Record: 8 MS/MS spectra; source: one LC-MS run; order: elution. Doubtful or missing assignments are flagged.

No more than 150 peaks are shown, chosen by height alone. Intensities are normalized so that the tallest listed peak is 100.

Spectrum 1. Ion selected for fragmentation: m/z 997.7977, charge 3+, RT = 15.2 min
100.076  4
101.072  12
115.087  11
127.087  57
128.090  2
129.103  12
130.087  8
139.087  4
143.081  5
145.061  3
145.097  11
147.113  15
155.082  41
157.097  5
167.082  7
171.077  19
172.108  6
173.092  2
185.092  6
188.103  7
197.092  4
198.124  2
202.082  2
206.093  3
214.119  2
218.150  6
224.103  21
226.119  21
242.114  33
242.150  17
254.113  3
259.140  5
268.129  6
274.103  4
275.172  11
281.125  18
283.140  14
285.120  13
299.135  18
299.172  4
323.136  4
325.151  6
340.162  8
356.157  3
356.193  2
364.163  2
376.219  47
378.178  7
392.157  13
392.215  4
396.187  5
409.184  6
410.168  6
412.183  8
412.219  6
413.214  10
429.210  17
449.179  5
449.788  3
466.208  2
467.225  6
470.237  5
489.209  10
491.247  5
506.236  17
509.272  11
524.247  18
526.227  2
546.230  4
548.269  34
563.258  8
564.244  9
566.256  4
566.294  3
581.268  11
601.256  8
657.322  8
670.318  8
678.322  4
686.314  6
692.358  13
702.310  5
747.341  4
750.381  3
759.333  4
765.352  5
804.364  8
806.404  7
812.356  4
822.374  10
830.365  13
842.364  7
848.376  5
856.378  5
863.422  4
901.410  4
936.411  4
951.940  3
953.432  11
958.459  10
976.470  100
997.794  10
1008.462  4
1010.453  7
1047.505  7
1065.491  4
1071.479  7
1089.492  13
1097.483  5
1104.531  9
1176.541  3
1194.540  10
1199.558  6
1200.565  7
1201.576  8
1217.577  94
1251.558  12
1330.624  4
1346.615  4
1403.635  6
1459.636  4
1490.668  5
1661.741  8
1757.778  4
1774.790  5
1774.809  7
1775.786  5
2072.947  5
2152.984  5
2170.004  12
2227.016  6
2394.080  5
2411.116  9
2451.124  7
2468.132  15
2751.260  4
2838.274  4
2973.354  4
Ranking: not identified

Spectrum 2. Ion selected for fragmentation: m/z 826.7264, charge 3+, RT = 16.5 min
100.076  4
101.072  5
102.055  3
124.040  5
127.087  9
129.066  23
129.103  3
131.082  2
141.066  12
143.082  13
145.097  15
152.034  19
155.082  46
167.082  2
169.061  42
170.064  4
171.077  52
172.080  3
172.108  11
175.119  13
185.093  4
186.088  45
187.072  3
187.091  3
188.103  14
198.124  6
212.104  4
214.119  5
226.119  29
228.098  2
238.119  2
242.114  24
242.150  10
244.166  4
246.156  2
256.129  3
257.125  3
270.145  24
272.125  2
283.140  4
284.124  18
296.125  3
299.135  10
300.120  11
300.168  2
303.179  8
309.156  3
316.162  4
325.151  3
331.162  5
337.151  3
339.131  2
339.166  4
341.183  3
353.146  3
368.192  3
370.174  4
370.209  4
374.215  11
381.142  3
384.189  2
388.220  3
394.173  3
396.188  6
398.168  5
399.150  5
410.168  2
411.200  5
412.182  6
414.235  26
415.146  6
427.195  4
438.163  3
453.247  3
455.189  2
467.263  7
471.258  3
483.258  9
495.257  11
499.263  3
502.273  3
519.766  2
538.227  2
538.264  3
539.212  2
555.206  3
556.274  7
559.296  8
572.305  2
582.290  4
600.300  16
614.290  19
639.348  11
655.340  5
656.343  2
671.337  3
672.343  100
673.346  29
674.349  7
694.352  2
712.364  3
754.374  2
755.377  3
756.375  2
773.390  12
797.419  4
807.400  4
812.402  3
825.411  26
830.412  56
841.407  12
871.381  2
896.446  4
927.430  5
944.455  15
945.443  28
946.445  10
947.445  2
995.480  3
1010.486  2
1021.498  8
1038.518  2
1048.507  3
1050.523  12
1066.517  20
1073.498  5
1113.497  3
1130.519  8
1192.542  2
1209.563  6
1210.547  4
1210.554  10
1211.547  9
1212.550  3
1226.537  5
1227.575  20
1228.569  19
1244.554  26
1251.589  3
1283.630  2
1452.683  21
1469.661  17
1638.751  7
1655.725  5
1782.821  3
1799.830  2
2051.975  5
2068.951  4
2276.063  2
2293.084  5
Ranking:
1. GQP[Oxidation]GAP[Oxidation]GVKGEP[Oxidation]GAPGENGTP[Oxidation]GQAGAR: 65%
Interpreted peaks: 101.072 immonium Q, 102.055 immonium E, 169.061 b2-NH3, 170.064 b2-NH3+i, 175.119 y1, 186.088 b2, 187.091 b2+i, 226.119 internal GAP, 242.114 internal P[Oxidation]GA, 246.156 y2, 257.125 internal GQA, 270.145 internal P[Oxidation]GV, 272.125 internal GTP[Oxidation], 283.140 internal GAPG, 284.124 internal PGE, 299.135 b3, 300.120 internal GEP[Oxidation], 303.179 y3, 339.131 b4-NH3, 339.166 internal P[Oxidation]GAP, 341.183 internal AP[Oxidation]GV, 370.174 internal QP[Oxidation]GA, 374.215 y4, 396.188 internal P[Oxidation]GAPG, 398.168 internal PGEN, 410.168 b5-NH3, 412.182 internal P[Oxidation]GAP[Oxidation]G, 414.235 internal VKGE, 427.195 b5, 455.189 internal PGENG, 502.273 y5, 559.296 y6, 614.290 y13^2, 672.343 y7, 673.346 y7+i, 674.349 y7+2i, 755.377 y8-H2O, 756.375 y8-H2O+i, 773.390 y8, 807.400 b9-NH3, 812.402 y9-H2O, 830.412 y9, 927.430 y10-NH3, 944.455 y10, 1010.486 b11, 1073.498 y11, 1113.497 y12-NH3, 1130.519 y12, 1209.563 y13-H2O, 1210.547 y13-NH3, 1227.575 y13, 1228.569 y13+i, 1251.589 b14, 2051.975 y22, 2276.063 y25-NH3, 2293.084 y25

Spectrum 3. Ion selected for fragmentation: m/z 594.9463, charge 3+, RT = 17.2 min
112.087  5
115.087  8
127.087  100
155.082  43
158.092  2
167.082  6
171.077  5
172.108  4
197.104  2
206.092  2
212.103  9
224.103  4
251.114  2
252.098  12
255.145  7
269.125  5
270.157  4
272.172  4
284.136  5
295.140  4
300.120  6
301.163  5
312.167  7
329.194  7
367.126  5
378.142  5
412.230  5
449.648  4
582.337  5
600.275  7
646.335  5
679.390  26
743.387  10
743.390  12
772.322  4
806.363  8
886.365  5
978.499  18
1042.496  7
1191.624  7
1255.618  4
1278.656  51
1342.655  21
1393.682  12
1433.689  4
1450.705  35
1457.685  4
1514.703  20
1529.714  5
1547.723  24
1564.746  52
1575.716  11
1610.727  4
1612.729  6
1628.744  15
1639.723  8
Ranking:
1. GPNGDSGRP[Oxidation]GEPGLM[Oxidation]GPR: 40%
2. GPNGDSGRP[Oxidation]GEP[Oxidation]GLMGPR: 30%
Interpreted peaks for the leading candidate: 112.087 immonium R-NH3, 127.087 a2, 155.082 b2, 158.092 y1-NH3, 171.077 internal P[Oxidation]G, 212.103 internal PN, 251.114 b3-H2O, 252.098 b3-NH3, 255.145 y2-NH3, 269.125 b3, 270.157 internal RP[Oxidation], 272.172 y2, 300.120 internal P[Oxidation]GE, 301.163 internal SGR, 312.167 y3-NH3, 329.194 y3, 412.230 y4-CH4SO, 582.337 y6-CH4SO, 646.335 y6, 679.390 y7-CH4SO, 743.387 y7, 806.363 y16-NH3^2, 978.499 y10-CH4SO, 1042.496 y10, 1191.624 y12-CH4SO, 1255.618 y12, 1278.656 y13-CH4SO, 1342.655 y13, 1393.682 y14-CH4SO, 1450.705 y15-CH4SO, 1457.685 y14, 1514.703 y15, 1564.746 y16-CH4SO, 1610.727 y16-H2O, 1628.744 y16

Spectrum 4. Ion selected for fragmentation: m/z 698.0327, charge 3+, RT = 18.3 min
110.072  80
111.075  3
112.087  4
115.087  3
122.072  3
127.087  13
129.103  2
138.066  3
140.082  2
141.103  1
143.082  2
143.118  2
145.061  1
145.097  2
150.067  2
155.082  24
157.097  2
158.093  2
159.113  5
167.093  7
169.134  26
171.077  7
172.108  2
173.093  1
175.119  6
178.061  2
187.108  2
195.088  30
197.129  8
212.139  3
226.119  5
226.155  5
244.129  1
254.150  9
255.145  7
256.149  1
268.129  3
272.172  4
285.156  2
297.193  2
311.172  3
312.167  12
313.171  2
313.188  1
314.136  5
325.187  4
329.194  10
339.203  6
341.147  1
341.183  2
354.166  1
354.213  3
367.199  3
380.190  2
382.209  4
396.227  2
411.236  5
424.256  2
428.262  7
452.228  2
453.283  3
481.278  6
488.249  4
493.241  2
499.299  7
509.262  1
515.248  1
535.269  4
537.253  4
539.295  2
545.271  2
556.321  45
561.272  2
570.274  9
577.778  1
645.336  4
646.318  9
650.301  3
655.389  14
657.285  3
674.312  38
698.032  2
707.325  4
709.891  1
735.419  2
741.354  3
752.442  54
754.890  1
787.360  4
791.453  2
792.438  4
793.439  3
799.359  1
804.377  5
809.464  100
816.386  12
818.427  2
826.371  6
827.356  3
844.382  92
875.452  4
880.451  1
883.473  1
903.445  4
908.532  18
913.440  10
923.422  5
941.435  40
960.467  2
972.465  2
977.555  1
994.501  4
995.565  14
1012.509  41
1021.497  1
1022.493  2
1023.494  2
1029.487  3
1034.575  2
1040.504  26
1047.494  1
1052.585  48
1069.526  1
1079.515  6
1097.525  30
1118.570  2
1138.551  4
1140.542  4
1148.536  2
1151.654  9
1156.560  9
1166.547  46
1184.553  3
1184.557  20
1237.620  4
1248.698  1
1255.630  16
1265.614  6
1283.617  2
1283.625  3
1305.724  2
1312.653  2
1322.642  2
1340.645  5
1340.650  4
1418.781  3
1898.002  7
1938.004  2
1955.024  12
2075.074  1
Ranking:
1. HGHRGEP[Oxidation]GPVGSVGPVGAVGPR: 90%
Error: +1.9 ppm
Matched intensity: 88%
From protein: Collagen type I alpha 2 chain (COL1A2, F6RTI8)
Interpreted peaks: 110.072 immonium H, 111.075 immonium H+i, 112.087 immonium R-NH3, 127.087 internal GP-CO, 129.103 internal VG-CO, 143.082 internal P[Oxidation]G-CO, 145.061 internal GS, 155.082 internal GP, 157.097 internal VG, 158.093 y1-NH3, 159.113 internal SV-CO, 167.093 a2, 169.134 internal PV-CO, 171.077 internal P[Oxidation]G, 175.119 y1, 187.108 internal SV, 195.088 b2, 197.129 internal PV, 226.119 internal VGS-H2O, 244.129 internal VGS, 254.150 internal GPV, 255.145 y2-NH3, 256.149 y2-NH3+i, 268.129 internal P[Oxidation]GP, 272.172 y2, 285.156 internal GAVG, 311.172 internal GPVG, 312.167 y3-NH3, 313.171 y3-NH3+i, 314.136 b3-H2O, 325.187 internal PVGA, 329.194 y3, 341.183 internal PVGS, 367.199 internal P[Oxidation]GPV, 411.236 y4-NH3, 424.256 internal PVGAV, 428.262 y4, 481.278 internal PVGAVG, 488.249 b4, 499.299 y5, 539.295 y6-NH3, 545.271 b5, 556.321 y6, 646.318 a6, 655.389 y7, 657.285 b6-NH3, 674.312 b6, 698.032 prec^3, 709.891 y16^2, 735.419 y8-NH3, 752.442 y8, 787.360 b7, 792.438 y9-NH3, 793.439 y9-NH3+i, 809.464 y9, 816.386 a8, 826.371 b8-H2O, 827.356 b8-NH3, 844.382 b8, 908.532 y10, 913.440 a9, 923.422 b9-H2O, 941.435 b9, 977.555 y11-H2O, 995.565 y11, 1012.509 a10, 1022.493 b10-H2O, 1023.494 b10-H2O+i, 1034.575 y12-H2O, 1040.504 b10, 1052.585 y12, 1069.526 a11, 1079.515 b11-H2O, 1097.525 b11, 1151.654 y13, 1156.560 a12, 1166.547 b12-H2O, 1184.557 b12, 1248.698 y14, 1255.630 a13, 1265.614 b13-H2O, 1283.625 b13, 1305.724 y15, 1312.653 a14, 1322.642 b14-H2O, 1340.645 b14, 1418.781 y16, 1898.002 y20, 1938.004 y21-NH3, 1955.024 y21

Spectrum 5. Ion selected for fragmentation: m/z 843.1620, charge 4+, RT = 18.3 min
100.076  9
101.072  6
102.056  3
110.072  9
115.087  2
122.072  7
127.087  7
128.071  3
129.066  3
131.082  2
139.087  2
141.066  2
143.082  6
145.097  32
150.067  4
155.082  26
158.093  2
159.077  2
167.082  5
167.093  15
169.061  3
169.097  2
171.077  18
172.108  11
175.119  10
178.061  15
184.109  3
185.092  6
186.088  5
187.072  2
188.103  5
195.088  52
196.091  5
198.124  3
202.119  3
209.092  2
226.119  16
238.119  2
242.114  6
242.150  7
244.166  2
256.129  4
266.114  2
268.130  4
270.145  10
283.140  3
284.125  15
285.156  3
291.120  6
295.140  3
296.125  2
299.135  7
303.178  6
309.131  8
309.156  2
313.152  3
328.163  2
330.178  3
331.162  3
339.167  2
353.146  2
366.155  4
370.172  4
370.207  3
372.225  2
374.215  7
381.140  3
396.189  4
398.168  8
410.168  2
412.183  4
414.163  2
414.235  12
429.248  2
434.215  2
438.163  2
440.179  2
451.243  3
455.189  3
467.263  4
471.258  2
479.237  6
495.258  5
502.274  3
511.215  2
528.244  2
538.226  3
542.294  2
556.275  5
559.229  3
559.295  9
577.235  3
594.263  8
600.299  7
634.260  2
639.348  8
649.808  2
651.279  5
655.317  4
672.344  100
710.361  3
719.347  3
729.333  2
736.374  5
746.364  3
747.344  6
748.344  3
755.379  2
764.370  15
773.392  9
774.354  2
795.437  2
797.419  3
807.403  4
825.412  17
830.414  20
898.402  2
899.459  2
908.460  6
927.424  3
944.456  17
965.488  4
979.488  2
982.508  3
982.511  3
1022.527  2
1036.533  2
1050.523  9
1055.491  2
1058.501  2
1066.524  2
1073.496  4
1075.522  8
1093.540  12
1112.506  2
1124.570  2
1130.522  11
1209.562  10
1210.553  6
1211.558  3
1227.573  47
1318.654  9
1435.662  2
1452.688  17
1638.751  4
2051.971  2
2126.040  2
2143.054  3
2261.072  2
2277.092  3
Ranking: unidentified

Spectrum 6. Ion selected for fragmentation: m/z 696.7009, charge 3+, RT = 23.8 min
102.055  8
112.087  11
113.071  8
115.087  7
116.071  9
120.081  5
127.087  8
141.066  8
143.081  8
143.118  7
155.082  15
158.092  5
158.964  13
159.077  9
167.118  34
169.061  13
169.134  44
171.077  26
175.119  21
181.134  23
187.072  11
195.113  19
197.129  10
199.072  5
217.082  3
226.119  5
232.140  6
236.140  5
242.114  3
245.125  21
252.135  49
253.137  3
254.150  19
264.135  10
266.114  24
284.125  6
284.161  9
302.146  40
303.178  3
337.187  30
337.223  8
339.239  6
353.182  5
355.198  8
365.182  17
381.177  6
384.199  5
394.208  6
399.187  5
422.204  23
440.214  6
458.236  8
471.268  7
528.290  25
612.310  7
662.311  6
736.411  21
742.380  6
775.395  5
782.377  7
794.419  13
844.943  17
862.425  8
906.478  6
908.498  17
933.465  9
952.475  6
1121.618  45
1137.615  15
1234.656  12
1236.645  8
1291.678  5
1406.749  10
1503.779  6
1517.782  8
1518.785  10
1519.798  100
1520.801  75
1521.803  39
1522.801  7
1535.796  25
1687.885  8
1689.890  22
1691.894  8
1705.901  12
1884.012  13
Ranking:
1. EGPVGLP[Oxidation]GIDGRP[Oxidation]GP[Oxidation]IGPAGAR: 40%
Interpreted peaks: 102.055 a1, 112.087 immonium R-NH3, 158.092 y1-NH3, 159.077 a2, 169.061 b2-H2O, 175.119 y1, 187.072 b2, 226.119 internal GPA, 236.140 y5^2, 254.150 internal GPV, 266.114 b3-H2O, 284.125 b3, 284.161 internal GLP[Oxidation], 303.178 y3, 365.182 b4-H2O, 384.199 internal GRP[Oxidation]G, 399.187 internal P[Oxidation]GID, 422.204 b5-H2O, 440.214 b5, 471.268 y5, 528.290 y6, 612.310 internal P[Oxidation]GIDGR, 794.419 y9-NH3, 844.943 y18-NH3^2, 933.465 b10-H2O, 1137.615 y12, 1517.782 y16-H2O, 1518.785 y16-H2O+i, 1535.796 y16, 1687.885 y18-H2O, 1705.901 y18, 1884.012 y20-H2O

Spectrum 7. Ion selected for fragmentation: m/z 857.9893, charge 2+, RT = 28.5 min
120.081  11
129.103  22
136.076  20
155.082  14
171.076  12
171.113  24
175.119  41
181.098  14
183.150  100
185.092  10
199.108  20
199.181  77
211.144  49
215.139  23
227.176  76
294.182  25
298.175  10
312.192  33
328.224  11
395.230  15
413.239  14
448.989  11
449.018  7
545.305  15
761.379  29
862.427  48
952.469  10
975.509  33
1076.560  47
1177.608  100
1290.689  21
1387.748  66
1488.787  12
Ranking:
1. LLTPITTLTSEQIQ[Deamidated]R: 60%
2. LLTPITTLTSEQ[Deamidated]IQR: 40%
From protein: Collagen alpha-3(VI) chain (COL6A3, A0A5F5PTP6)
Interpreted peaks for the leading candidate: 171.113 internal TP-CO, 175.119 y1, 181.098 internal TP-H2O, 183.150 internal PI-CO, 199.108 internal TP, 199.181 a2, 211.144 internal PI, 215.139 internal LT, 227.176 b2, 294.182 internal LTP-H2O, 312.192 internal LTP, 328.224 b3, 413.239 internal TPIT, 545.305 y4, 761.379 y6, 862.427 y7, 975.509 y8, 1076.560 y9, 1177.608 y10, 1290.689 y11, 1387.748 y12, 1488.787 y13

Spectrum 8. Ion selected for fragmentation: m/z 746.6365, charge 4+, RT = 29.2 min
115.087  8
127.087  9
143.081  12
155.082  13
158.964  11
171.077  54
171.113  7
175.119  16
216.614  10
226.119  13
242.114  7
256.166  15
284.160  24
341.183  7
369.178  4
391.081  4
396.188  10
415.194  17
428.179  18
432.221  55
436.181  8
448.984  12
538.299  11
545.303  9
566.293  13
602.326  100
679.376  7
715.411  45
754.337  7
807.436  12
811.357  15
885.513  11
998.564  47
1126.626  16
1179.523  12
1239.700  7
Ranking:
1. GPSGEPGTAGPP[Oxidation]GTP[Oxidation]GPQGLLGAP[Oxidation]GILGLP[Oxidation]GSR: 35%
Interpreted peaks: 127.087 a2, 143.081 internal P[Oxidation]G-CO, 155.082 b2, 171.077 internal P[Oxidation]G, 171.113 internal GL, 175.119 y1, 216.614 y4^2, 226.119 internal PQ, 242.114 b3, 284.160 internal P[Oxidation]GI, 341.183 internal GLP[Oxidation]G, 369.178 internal PP[Oxidation]GT, 396.188 internal P[Oxidation]GPQ, 415.194 y4-NH3, 428.179 b5, 432.221 y4, 545.303 y5, 566.293 internal P[Oxidation]GPQGL, 602.326 y6, 715.411 y7, 754.337 b9, 811.357 b10, 885.513 y9, 998.564 y10, 1126.626 y12, 1179.523 b14, 1239.700 y13

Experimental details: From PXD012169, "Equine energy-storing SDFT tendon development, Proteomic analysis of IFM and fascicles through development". This sample is of Equus caballus origin. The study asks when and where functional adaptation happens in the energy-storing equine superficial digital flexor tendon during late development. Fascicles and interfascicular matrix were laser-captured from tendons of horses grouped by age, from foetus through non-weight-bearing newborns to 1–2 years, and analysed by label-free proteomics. Sample conditions: material: superficial digital flexor tendon fascicles. Digestion enzyme: trypsin. Instrument used: Q Exactive.